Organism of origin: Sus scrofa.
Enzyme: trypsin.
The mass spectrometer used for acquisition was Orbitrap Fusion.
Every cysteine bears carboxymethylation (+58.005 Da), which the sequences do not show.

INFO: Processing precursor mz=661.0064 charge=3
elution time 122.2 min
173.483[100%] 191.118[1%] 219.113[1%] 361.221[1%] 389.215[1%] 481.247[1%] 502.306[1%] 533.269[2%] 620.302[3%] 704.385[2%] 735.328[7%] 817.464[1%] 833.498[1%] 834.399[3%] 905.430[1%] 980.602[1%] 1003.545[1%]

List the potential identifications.
FALGIFAINEAVDSGDVSR
Estimated confidence: 0.99

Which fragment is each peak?
a2 191.118, b2 219.113, y3 361.221, b4 389.215, b5 502.306, y5 533.269, y6 620.302, y7 735.328, b8 833.498, y8 834.399, y9 905.430

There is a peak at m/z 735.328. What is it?
The peak at m/z 735.328 is the ion y7, which here means the last 7 residues (DSGDVSR), charge 1+.

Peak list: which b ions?
b2, b4, b5 and b8.

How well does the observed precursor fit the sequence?
The error is +1.1 ppm, given a calculated m/z of 661.0057.

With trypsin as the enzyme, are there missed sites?
Count: 0.